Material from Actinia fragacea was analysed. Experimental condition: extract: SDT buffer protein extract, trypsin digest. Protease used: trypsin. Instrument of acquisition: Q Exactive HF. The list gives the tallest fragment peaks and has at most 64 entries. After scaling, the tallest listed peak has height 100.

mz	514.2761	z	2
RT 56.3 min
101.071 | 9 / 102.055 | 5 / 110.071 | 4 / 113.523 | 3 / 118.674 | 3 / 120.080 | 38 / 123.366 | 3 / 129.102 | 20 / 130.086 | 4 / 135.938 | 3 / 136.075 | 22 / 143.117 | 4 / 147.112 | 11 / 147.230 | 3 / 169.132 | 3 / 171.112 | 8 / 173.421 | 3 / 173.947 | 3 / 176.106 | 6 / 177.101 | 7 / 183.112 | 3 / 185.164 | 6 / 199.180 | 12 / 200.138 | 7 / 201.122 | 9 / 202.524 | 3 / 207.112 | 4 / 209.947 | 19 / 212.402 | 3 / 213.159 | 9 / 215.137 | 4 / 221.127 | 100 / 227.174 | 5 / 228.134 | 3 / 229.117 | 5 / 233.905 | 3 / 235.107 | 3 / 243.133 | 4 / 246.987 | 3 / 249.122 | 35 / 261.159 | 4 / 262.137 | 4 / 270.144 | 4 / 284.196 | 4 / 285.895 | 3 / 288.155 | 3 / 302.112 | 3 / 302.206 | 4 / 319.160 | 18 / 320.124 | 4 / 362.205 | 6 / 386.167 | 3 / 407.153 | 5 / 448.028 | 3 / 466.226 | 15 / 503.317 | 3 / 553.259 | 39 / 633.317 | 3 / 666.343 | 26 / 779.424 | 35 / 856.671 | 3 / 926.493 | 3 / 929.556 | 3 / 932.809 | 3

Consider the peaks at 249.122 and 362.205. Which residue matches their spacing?
Here the gap is 113.083, a match for leucine or isoleucine (L/I) with its residue mass of 113.084.

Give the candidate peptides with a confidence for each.
1. TFLISFGDK | firm

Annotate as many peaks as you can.
- 120.080: F immonium
- 129.102: y1-H2O
- 130.086: y1-NH3
- 147.112: y1
- 183.112: int IS-H2O
- 199.180: int LI-CO
- 201.122: int IS
- 207.112: int SF-CO
- 221.127: a2
- 227.174: int LI
- 235.107: int SF
- 249.122: b2
- 261.159: int FL
- 262.137: y2
- 319.160: y3
- 320.124: int FGD
- 362.205: b3
- 407.153: int SFGD
- 466.226: y4
- 553.259: y5
- 666.343: y6
- 779.424: y7
- 926.493: y8

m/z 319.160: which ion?
It is y3 at m/z 319.160: the last 3 residues (GDK), charge 1+.

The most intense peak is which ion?
The ion observed at m/z 221.127 is a2. It represents the first 2 residues (TF), charge 1+, minus CO.